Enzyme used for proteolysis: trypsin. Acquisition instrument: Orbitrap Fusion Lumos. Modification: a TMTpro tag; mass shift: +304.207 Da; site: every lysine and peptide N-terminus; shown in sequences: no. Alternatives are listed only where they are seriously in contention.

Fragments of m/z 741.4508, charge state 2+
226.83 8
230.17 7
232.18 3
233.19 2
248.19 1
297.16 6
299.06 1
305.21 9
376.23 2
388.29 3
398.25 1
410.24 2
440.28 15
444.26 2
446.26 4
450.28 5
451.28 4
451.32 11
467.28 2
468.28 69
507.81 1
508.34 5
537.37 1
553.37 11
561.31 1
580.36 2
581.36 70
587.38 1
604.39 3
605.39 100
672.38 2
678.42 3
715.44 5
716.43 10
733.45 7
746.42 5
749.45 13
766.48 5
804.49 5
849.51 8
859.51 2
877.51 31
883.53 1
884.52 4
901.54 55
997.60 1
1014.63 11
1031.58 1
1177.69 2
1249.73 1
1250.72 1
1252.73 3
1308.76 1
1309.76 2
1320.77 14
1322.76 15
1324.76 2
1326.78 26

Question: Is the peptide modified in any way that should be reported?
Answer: Negative.

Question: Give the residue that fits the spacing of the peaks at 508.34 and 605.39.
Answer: That is a gap of 97.05, so it matches proline (P) (residue mass 97.05).

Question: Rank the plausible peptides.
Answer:
  YLPAQPGK (99%)

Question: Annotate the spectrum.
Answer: y3 605.39 | b2 581.36 | b1 468.28 | y6 901.54 | b5 877.51 | a1 440.28 | b4 749.45 | y7 1014.63 | y1 451.32 | a2 553.37 | y4-NH3 716.43 | intact tag 305.21 | a5 849.51 | y4 733.45 | int PAQ 297.16 | y5 804.49 | y2 508.34 | y4-H2O 715.44 | y6-NH3 884.52 | y6++ 451.28 | b3 678.42 | int LPAQ 410.24 | b7 1031.58 | y7++ 507.81 | y7-NH3 997.60 | y3-H2O 587.38

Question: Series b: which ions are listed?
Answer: b1, b2, b3, b4, b5 and b7.